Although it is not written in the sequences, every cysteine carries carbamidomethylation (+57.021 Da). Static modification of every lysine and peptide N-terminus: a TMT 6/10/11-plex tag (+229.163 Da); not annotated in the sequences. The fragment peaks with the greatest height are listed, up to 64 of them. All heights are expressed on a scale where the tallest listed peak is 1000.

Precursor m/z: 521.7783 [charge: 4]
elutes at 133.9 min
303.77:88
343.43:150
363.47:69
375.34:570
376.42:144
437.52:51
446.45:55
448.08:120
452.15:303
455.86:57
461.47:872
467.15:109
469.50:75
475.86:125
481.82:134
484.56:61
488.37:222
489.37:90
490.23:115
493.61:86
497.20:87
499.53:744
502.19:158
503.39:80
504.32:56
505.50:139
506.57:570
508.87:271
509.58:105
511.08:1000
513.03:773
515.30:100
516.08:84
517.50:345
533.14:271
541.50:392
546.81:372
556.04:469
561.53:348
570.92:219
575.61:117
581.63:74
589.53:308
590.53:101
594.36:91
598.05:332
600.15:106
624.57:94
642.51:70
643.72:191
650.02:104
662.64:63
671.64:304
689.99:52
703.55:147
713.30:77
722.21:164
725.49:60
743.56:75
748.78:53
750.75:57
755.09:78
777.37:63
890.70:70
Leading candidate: LPTTTFIGGPENTLSLR + a calcium ion in place of two protons (+37.947 Da) (site open)
Probability: 0.90
Not ruled out: n/a
Protein: 2-oxoglutarate dehydrogenase-like, mitochondrial (Ogdhl, E9Q7L0) | Protein positions: 194-210 | Protein's organism: Mus musculus | Neutral mass: 2083.084 Da
Fragment matches: [(343.43, "b1"), (375.34, "y3"), (376.42, "y3 M+1"), (484.56, "y8++"), (488.37, "y4"), (489.37, "y4 M+1"), (513.03, "y9++"), (517.50, "precursor-H2O++++"), (541.50, "b3 or y10++"), (589.53, "y5"), (590.53, "y5 M+1"), (598.05, "y11++"), (624.57, "b4-H2O"), (642.51, "b4"), (671.64, "y12++"), (703.55, "y6"), (722.21, "y13++"), (725.49, "b5-H2O"), (743.56, "b5"), (890.70, "b6")]

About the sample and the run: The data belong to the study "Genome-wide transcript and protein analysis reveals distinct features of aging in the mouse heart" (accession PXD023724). Species: Mus musculus. Sample details: strain: Diversity Outbred; material: heart; mixed in run: 10 mice of ages 6, 12 and 18 months, both sexes. enzyme=trypsin. Fragmentation was carried out by CID, with Orbitrap Fusion as the instrument. Fragment tolerance: 0.5 m/z.